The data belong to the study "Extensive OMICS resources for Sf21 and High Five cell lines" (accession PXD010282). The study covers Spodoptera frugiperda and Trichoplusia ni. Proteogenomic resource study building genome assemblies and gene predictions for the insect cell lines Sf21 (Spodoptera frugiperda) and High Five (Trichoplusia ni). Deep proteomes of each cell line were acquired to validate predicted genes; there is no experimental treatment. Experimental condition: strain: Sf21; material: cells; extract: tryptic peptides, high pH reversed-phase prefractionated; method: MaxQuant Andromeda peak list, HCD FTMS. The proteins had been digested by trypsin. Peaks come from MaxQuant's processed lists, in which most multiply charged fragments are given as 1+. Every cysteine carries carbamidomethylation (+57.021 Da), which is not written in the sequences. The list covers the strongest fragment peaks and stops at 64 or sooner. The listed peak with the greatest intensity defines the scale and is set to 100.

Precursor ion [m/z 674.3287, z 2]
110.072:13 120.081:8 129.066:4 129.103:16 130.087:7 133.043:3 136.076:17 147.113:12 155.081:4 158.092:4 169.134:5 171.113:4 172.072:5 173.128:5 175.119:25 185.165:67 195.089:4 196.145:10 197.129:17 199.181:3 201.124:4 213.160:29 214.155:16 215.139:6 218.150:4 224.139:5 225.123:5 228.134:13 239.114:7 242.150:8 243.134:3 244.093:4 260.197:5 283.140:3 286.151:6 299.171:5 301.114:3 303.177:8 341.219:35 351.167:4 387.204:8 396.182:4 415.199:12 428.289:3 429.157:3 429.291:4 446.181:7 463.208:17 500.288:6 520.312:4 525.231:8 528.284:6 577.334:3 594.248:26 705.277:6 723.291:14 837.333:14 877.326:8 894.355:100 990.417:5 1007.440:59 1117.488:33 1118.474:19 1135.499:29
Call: LVQLGNEMCQR, 0.99
Modifications: only the fixed ones
Molecular formula: C54H94N18O18S2
Calculated monoisotopic mass: 1346.6435 Da
Backbone bonds with an ion: 9 of 10
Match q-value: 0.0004
Order taken from the database: L1-V2
Fragment matches: 894.36 is y7 | 185.17 is a2 | 1007.44 is y8 | 341.22 is b3 | 1117.49 is y9-H2O | 213.16 is b2 | 1135.50 is y9 | 594.25 is y4 | 175.12 is y1 | 1118.47 is y9-NH3 | 463.21 is y3 | 214.16 is int. QL-CO | 837.33 is y6 | 723.29 is y5 | 228.13 is int. VQ | 303.18 is y2 | 242.15 is int. QL | 877.33 is y7-NH3 | 446.18 is y3-NH3 | 705.28 is y5-H2O | 286.15 is y2-NH3 | 172.07 is int. GN | 299.17 is int. QLG | 990.42 is y8-NH3 | 171.11 is int. LG | 244.09 is int. NE | 158.09 is y1-NH3 | 301.11 is int. GNE | 133.04 is immonium C(cam)